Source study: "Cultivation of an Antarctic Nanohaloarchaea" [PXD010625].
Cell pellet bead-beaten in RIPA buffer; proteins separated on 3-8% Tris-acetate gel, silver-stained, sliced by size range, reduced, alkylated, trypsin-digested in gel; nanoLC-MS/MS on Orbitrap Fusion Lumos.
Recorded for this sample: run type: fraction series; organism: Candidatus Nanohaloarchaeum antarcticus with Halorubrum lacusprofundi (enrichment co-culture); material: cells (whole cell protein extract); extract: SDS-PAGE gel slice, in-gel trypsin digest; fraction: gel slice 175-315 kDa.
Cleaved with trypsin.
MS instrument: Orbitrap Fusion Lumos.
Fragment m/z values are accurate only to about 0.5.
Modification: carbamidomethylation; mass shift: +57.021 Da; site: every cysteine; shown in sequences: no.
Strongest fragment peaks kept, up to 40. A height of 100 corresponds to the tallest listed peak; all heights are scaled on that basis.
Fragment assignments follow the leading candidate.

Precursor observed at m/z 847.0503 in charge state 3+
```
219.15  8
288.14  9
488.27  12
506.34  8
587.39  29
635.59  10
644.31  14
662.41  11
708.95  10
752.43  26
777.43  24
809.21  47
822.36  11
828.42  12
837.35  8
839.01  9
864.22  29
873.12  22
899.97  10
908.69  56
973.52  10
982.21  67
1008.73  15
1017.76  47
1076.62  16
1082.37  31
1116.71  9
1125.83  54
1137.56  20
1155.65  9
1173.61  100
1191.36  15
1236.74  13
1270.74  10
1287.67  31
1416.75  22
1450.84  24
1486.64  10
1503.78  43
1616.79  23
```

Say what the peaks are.
y6: 662.41
y7 +D: 777.43
y10 +GNK: 1076.62
y11 +P: 1173.61
y11^2: 587.39
y12 +N: 1287.67
y13 +E: 1416.75
y13^2: 708.95
y14 +S: 1503.78
y14^2: 752.43
y15 +L: 1616.79
y15^2: 809.21
y17^2 +AQ: 908.69
y18^2 +F: 982.21
y19^2 +A: 1017.76
y20^2 +E: 1082.37
y21^2 +S: 1125.83
y22^2 +M: 1191.36
b5: 506.34
y11-H2O: 1155.65
y12-H2O^2: 635.59
y16-H2O^2: 864.22
y19-H2O^2: 1008.73
y21-H2O^2: 1116.71
b5-H2O: 488.27
y12^2 or y6-H2O: 644.31
y16^2 or b17-H2O^2: 873.12

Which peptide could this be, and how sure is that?
SAMSEAFAQLSENPGNKDEAESAR, probability 99%

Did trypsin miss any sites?
1 (after K17).

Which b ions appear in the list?
b5.

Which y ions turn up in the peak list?
y6, y7, y10, y11, y12, y13, y14, y15, y17, y18, y19, y20, y21 and y22.

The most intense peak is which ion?
Peak at m/z 1173.61, assigned y11: the last 11 residues (PGNKDEAESAR), charge 1+.